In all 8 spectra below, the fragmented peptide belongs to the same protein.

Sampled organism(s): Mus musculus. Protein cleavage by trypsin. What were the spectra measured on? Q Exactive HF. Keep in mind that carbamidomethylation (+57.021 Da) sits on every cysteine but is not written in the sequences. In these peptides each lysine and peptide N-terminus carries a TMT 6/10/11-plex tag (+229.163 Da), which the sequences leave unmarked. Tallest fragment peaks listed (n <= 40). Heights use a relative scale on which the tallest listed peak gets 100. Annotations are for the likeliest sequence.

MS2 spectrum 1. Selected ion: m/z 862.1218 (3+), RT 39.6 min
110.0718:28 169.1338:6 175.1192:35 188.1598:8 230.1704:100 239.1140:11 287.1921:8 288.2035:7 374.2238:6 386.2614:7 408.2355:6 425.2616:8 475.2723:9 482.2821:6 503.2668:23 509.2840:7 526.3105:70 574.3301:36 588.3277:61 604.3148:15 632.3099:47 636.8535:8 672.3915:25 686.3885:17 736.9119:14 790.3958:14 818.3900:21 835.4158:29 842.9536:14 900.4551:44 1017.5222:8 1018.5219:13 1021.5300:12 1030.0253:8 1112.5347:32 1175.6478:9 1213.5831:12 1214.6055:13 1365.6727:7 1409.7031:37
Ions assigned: 175.1192 (y1+ +R); 288.2035 (y2+ +L); 425.2616 (y3+ +H); 526.3105 (y4+ +T); 900.4551 (y8+); 1112.5347 (y10+ +PD); 1213.5831 (y11+ +T); 1409.7031 (y13+ +PV); 287.1921 (b1+ +G); 374.2238 (b2+ +S); 503.2668 (b3+ +E); 632.3099 (b4+ +E); 818.3900 (b5+ +W); 1175.6478 (b6+ +K); 588.3277 (b6++); 636.8535 (b7++ +P); 686.3885 (b8++ +V); 736.9119 (b9++ +T); 842.9536 (b11++ +PD); 1030.0253 (b15++); 408.2355 (y3-NH3+); 509.2840 (y4-NH3+); 475.2723 (a3+); 604.3148 (a4+); 790.3958 (a5+); 239.1140 (TH internal); 110.0718 (imm(H)); 230.1704 (whole tag)
Call: GSEEWKPVTPDATSDTHLR (99%)

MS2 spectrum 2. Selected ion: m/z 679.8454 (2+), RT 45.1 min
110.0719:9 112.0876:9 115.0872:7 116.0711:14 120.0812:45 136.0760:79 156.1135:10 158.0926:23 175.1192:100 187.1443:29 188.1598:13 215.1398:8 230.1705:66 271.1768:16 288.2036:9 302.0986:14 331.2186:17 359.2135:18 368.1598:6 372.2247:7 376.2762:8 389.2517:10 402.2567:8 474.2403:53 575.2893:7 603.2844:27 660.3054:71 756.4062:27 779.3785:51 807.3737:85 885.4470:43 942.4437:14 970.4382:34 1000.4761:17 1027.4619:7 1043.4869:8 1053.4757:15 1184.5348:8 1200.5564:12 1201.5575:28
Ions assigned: 175.1192 (y1+ +R); 288.2036 (y2+ +I); 389.2517 (y3+ +T); 756.4062 (y6+ +GFY); 885.4470 (y7+ +E); 1000.4761 (y8+ +D); 359.2135 (b1+ +E); 474.2403 (b2+ +D); 603.2844 (b3+ +E); 660.3054 (b4+ +G); 807.3737 (b5+ +F); 970.4382 (b6+ +Y); 158.0926 (y1-NH3+); 271.1768 (y2-NH3+); 372.2247 (y3-NH3+); 1053.4757 (b7-H2O+); 331.2186 (a1+); 575.2893 (a3+); 779.3785 (a5+); 942.4437 (a6+); 187.1443 (TI-CO internal); 215.1398 (TI internal); 302.0986 (DEG internal); 368.1598 (GFY internal); 112.0876 (imm(R-NH3)); 120.0812 (imm(F)); 136.0760 (imm(Y)); 230.1705 (whole tag)
Call: EDEGFYTIR (99%)

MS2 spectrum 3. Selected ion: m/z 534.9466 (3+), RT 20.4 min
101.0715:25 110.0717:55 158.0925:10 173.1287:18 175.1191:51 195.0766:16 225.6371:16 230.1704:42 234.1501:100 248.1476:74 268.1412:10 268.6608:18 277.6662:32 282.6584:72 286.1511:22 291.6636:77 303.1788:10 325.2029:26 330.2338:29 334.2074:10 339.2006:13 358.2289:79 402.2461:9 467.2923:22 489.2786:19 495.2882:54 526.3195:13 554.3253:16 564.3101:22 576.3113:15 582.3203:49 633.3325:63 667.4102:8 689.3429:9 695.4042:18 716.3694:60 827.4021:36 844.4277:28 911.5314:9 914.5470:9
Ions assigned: 175.1191 (y1+ +R); 303.1788 (y2+ +Q); 402.2461 (y3+ +V); 489.2786 (y4+ +S); 576.3113 (y5+ +S); 633.3325 (y6+ +G); 358.2289 (b1+ +Q); 495.2882 (b2+ +H); 248.1476 (b2++); 582.3203 (b3+ +S); 291.6636 (b3++); 695.4042 (b4+ +L); 158.0925 (y1-NH3+); 286.1511 (y2-NH3+); 716.3694 (y7-CH4SO+); 844.4277 (y8-CH4SO+); 564.3101 (b3-H2O+); 282.6584 (b3-H2O++); 339.2006 (b4-H2O++); 330.2338 (a1+); 467.2923 (a2+); 554.3253 (a3+); 667.4102 (a4+); 101.0715 (imm(Q)); 110.0717 (imm(H)); 230.1704 (whole tag)
Call: QHSLQM[Oxidation]GSSVQR (99%)

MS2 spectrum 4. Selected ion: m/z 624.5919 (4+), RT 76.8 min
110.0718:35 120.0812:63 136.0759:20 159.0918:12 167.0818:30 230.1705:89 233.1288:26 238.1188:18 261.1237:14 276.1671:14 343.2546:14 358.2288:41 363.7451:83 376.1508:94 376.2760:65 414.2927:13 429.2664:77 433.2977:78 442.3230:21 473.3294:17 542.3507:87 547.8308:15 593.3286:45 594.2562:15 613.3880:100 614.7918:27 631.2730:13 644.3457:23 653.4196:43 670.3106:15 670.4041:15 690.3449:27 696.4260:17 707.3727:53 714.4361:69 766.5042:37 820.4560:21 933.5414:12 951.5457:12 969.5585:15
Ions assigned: 376.2760 (y1+ +K); 433.2977 (y2+ +G); 593.3286 (y3+ +C); 707.3727 (y4+ +N); 820.4560 (y5+ +L); 933.5414 (y6+ +L); 358.2288 (b1+ +Q); 429.2664 (b2+ +A); 542.3507 (b3+ +L); 613.3880 (b4+ +A); 714.4361 (b5+ +T); 969.5585 (b8+ +PSA); 690.3449 (y4-NH3+); 696.4260 (b5-H2O+); 951.5457 (b8-H2O+); 233.1288 (PY-CO internal); 261.1237 (PY internal); 376.1508 (PYD internal); 594.2562 (PYDFA internal); 631.2730 (PSAPYD internal); 120.0812 (imm(F)); 136.0759 (imm(Y)); 230.1705 (whole tag)
Call: QALATPSAPYDFALLNCGK (99%)

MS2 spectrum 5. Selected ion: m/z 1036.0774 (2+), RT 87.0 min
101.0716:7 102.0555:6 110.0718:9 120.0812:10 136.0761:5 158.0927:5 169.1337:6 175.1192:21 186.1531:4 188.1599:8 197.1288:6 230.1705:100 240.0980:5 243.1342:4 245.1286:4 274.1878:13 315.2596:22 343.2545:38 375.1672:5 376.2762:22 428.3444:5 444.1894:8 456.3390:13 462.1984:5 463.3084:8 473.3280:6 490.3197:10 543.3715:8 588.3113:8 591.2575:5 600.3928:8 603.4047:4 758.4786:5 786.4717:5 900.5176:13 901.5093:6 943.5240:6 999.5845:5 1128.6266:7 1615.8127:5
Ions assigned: 175.1192 (y1+ +R); 274.1878 (y2+ +V); 588.3113 (y5+ +QGE); 943.5240 (y8+ +ILE); 1615.8127 (y14+); 343.2545 (b1+ +L); 456.3390 (b2+ +I); 543.3715 (b3+ +S); 600.3928 (b4+ +G); 786.4717 (b5+ +W); 900.5176 (b6+ +N); 999.5845 (b7+ +V); 1128.6266 (b8+ +E); 158.0927 (y1-NH3+); 315.2596 (a1+); 428.3444 (a2+); 758.4786 (a5+); 243.1342 (EI internal); 101.0716 (imm(Q)); 102.0555 (imm(E)); 230.1705 (whole tag)
Call: LISGWNVEILEQGEVR (99%)

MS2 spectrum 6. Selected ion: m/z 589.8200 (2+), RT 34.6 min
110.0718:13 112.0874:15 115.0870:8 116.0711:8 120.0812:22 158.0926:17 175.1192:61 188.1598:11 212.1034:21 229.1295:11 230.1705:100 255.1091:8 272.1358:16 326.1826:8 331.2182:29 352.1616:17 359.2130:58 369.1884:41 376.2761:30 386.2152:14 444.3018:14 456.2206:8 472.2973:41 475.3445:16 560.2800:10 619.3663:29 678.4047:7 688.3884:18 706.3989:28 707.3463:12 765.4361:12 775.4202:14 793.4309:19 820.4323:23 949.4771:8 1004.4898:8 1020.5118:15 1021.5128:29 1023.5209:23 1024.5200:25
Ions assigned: 175.1192 (y1+ +R); 386.2152 (y3+ +PN); 560.2800 (y5+ +SS); 707.3463 (y6+ +F); 820.4323 (y7+ +I); 359.2130 (b1+ +E); 472.2973 (b2+ +I); 619.3663 (b3+ +F); 706.3989 (b4+ +S); 793.4309 (b5+ +S); 158.0926 (y1-NH3+); 272.1358 (y2-NH3+); 369.1884 (y3-NH3+); 456.2206 (y4-NH3+); 688.3884 (b4-H2O+); 775.4202 (b5-H2O+); 331.2182 (a1+); 444.3018 (a2+); 678.4047 (a4+); 765.4361 (a5+); 212.1034 (PN internal); 112.0874 (imm(R-NH3)); 120.0812 (imm(F)); 230.1705 (whole tag)
Call: EIFSSPNR (90%)

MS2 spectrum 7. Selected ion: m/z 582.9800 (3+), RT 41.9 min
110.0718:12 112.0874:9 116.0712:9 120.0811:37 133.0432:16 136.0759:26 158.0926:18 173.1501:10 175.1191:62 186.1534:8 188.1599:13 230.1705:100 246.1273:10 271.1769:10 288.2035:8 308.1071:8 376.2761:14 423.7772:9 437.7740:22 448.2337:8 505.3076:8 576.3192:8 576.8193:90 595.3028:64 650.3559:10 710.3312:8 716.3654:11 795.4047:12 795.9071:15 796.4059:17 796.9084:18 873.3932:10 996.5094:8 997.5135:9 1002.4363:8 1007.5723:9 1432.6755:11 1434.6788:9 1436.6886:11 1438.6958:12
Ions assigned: 175.1191 (y1+ +R); 288.2035 (y2+ +I); 448.2337 (y3+ +C); 595.3028 (y4+ +F); 710.3312 (y5+ +D); 873.3932 (y6+ +Y); 1002.4363 (y7+ +E); 437.7740 (b4++); 576.8193 (b6++ +YD); 650.3559 (b7++ +F); 158.0926 (y1-NH3+); 271.1769 (y2-NH3+); 308.1071 (FC internal); 112.0874 (imm(R-NH3)); 120.0811 (imm(F)); 133.0432 (imm(C(cam))); 136.0759 (imm(Y)); 230.1705 (whole tag)
Call: TGKEYDFCIR (99%)

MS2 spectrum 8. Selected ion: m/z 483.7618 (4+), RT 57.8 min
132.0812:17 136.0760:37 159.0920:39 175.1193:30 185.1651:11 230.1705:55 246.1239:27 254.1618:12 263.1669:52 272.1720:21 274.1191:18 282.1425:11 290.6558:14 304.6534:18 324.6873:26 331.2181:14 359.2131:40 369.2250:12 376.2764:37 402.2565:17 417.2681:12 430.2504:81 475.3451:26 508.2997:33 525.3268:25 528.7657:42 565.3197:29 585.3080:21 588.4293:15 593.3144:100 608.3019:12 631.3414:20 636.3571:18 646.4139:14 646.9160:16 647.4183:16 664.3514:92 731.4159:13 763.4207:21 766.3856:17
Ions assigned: 175.1193 (y1+ +R); 272.1720 (y2+ +P); 525.3268 (y4+ +PR); 263.1669 (y4++); 528.7657 (y8++); 585.3080 (y9++ +L); 359.2131 (b1+ +E); 430.2504 (b2+ +A); 593.3144 (b3+ +Y); 664.3514 (b4+ +A); 763.4207 (b5+ +V); 254.1618 (y2-H2O+); 508.2997 (y4-NH3+); 636.3571 (y5-H2O+); 766.3856 (y6-NH3+); 331.2181 (a1+); 402.2565 (a2+); 565.3197 (a3+); 246.1239 (SW-CO internal); 274.1191 (SW internal); 136.0760 (imm(Y)); 159.0920 (imm(W)); 230.1705 (whole tag)
Call: EAYAVLSWEEPRPR (99%)

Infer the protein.
Myomesin-3 (Myom3, A2ABU4).

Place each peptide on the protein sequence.
QHSLQMGSSVQR (37-48), EDEGFYTIR (339-347), EAYAVLSWEEPRPR (515-528), TGKEYDFCIR (667-676), QALATPSAPYDFALLNCGK (697-715), GSEEWKPVTPDATSDTHLR (846-864), LISGWNVEILEQGEVR (1010-1025), EIFSSPNR (1047-1054).

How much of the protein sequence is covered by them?
In residues: 107 of 1439, or 7%.